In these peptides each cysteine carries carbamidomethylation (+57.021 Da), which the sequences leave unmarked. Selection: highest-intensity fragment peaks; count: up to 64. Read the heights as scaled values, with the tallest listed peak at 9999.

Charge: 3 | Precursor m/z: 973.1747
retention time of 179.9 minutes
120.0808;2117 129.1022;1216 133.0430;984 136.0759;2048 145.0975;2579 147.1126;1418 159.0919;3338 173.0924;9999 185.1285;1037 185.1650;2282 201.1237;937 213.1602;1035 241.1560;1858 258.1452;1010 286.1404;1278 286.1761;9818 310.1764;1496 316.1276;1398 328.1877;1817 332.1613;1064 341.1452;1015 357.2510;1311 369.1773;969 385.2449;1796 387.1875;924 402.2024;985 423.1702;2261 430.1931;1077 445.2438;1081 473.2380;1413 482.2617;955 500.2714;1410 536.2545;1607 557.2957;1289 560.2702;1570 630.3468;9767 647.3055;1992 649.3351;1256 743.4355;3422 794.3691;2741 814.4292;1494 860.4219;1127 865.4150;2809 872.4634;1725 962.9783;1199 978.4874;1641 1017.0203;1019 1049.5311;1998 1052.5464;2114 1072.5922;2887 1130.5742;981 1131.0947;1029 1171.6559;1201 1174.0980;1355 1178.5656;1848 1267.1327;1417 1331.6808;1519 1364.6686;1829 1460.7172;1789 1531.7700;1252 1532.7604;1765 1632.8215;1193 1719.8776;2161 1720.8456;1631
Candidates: no peptide assigned
Observed mass: 2916.502 Da

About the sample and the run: Taxon: Dreissena rostriformis bugensis. The sample: material: digestive gland. Enzyme: trypsin. Analysis was carried out on Q Exactive HF-X.